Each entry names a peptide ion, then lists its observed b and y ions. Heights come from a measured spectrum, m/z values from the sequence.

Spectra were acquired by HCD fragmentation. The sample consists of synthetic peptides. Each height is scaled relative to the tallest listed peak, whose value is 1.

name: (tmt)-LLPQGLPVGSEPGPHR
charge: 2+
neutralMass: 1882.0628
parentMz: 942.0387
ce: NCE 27
#M/Z	relative abundance	ion
175.119	0.12	y1
343.254	0.76	b1
409.231	0.02	y3
456.338	0.83	b2
466.252	0.01	y4
563.305	0.44	y5
681.450	0.06	b4
692.347	0.02	y6
714.373	0.05	y14 2+
738.471	0.12	b5
770.915	0.02	y15 2+
779.379	0.02	y7
836.401	0.07	y8
851.555	0.19	b6
854.983	0.02	b15 2+
935.469	0.03	y9
1032.522	0.47	y10
1047.676	0.03	b8
1145.606	0.05	y11
1191.730	0.03	b10
1202.628	0.14	y12
1320.772	0.09	b11
1330.686	0.04	y13
1427.739	1.00	y14
1540.823	0.18	y15
1708.958	0.04	b15

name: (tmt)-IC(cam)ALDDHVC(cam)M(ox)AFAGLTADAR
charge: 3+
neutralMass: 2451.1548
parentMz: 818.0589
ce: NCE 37
#M/Z	relative abundance	ion
175.119	0.14	y1
246.156	0.71	y2
343.254	0.14	b1
361.183	0.02	y3
432.220	0.01	y4
503.285	0.09	b2
527.763	0.57	b7 2+
533.268	0.06	y5
574.322	0.14	b3
577.297	0.18	b8 2+
646.352	0.03	y6
657.313	0.20	b9 2+
687.406	0.10	b4
703.373	0.18	y7
730.830	0.08	b10 2+
766.349	0.08	b11 2+
768.358	0.01	y14 2+
774.410	0.23	y8
802.433	0.27	b5
825.872	0.03	y15 2+
839.883	0.03	b12 2+
875.402	0.02	b13 2+
903.912	0.02	b14 2+
917.460	1.00	b6
921.479	0.21	y9
992.516	0.19	y10
1054.519	0.13	b7
1139.551	0.03	y11
1153.587	0.04	b8
1299.582	0.05	y12

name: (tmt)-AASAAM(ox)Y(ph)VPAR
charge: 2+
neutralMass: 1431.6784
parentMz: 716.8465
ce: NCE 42
#M/Z	relative abundance	ion
175.119	1.00	y1
246.156	0.10	y2
301.207	0.64	b1
343.209	0.70	y3
372.244	0.47	b2
442.277	0.19	y4
459.276	0.42	b3
530.314	0.52	b4
601.351	0.72	b5
748.386	0.13	b6
991.416	0.03	b7
1090.484	0.03	b8

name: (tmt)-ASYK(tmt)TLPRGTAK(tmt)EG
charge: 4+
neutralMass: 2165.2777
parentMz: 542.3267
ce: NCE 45
#M/Z	relative abundance	ion
301.207	0.40	b1
388.239	0.39	b2
420.249	0.02	y10 3+
454.784	0.76	b4 2+
459.287	0.09	b8 3+
474.277	0.03	y7 2+
505.308	1.00	b5 2+
511.977	0.02	b10 3+
522.804	0.13	y8 2+
535.656	0.03	b11 3+
539.335	0.03	y11 3+
551.303	0.16	b3
561.850	0.68	b6 2+
562.340	0.64	y3
579.346	0.06	y9 2+
593.689	0.03	y12 3+
610.376	0.07	b7 2+
622.700	0.09	y13 3+
629.869	0.09	y10 2+
633.377	0.26	y4
688.427	0.04	b8 2+
734.425	0.13	y5
791.446	0.31	y6
802.980	0.06	b11 2+
1044.600	0.05	y8
1258.732	0.03	y10

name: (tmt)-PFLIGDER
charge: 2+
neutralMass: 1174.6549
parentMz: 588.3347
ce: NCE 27
#M/Z	relative abundance	ion
175.119	0.09	y1
304.162	1.00	y2
474.291	0.02	b2
476.210	0.01	y4
587.375	0.05	b3
700.460	0.04	b4
872.508	0.45	b6
1001.551	0.03	b7